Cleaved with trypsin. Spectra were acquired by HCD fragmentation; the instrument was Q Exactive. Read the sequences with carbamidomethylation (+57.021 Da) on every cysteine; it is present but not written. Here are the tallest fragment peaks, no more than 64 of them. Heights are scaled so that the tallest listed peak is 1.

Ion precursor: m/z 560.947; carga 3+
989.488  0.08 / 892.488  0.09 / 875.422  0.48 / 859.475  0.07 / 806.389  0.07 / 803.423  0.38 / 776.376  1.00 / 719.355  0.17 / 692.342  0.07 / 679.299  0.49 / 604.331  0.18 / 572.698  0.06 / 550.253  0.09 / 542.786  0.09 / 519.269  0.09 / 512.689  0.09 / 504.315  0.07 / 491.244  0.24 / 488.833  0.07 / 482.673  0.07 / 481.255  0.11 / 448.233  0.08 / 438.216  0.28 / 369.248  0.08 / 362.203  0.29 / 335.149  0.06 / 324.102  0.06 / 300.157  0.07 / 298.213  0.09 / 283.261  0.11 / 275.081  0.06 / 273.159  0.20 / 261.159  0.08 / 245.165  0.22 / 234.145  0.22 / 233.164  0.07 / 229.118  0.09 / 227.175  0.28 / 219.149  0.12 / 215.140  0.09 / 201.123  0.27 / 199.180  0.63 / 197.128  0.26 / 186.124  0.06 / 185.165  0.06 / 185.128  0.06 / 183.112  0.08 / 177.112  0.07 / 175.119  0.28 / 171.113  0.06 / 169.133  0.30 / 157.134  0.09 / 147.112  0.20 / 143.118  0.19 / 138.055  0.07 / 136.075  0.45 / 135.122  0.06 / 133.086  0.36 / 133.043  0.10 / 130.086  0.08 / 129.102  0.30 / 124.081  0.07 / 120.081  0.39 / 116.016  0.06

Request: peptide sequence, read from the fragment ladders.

In neutral form, the 3+ precursor at m/z 560.947 has a mass of 1679.819 Da.

Starting from water plus a proton (19.018), the y series reads from the C-terminus:
y1 147.112: +128.094 = K
y2 234.145: +87.033 = S
y? 362.203: +128.058 = tentatively Q, or A + G, order unknown
y? 491.244: +129.041 = E
y? 604.331: +113.087 = L/I
y? 719.355: +115.024 = D
y? 776.376: +57.021 = G
y? 989.488: +213.112 = tentatively G + R, or N + V, order unknown
Subtract the last y ion from the whole peptide (MH+): 691.34 = an unread stretch

b ions in order from the N-terminus, measured from a proton (1.007):
b2 227.175: +226.168 = a gap consistent with L/I + L/I
b3 298.213: +71.038 = A
b4 369.248: +71.035 = A
b6 692.342: +323.094 = tentatively C(+57.02) + Y, order unknown
b7 806.389: +114.047 = N

b 806.389 plus y 776.376 differs from the neutral mass plus two protons by 99.07 = V

Putting the steps together: <226.168>AA<323.094>NVGDLE<128.058>SK. This is not a full sequence. L stands for leucine or isoleucine, which have the same mass.

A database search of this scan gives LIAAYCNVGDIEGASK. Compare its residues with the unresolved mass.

LI accounts for the 226.168 gap (calc. 226.168).
YC[+57.0215] accounts for the 323.094 gap (calc. 323.094).
GA accounts for the 128.058 gap (calc. 128.059).
Total: 1679.819 Da calculated, 1679.819 Da from the precursor.

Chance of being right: 99%
Peak labels:
- y_1, 147.112
- y_2, 234.145
- y_4, 362.203
- y_5, 491.244
- y_6, 604.331
- y_7, 719.355
- y_8, 776.376
- y_10, 989.488
- b_2, 227.175
- b_3, 298.213
- b_4, 369.248
- b_6, 692.342
- b_7, 806.389
- y_1-H2O, 129.102
- y_1-NH3, 130.086
- a_2, 199.180
- IEG internal, 300.157
- imm. C(cam), 133.043
- imm. Y, 136.075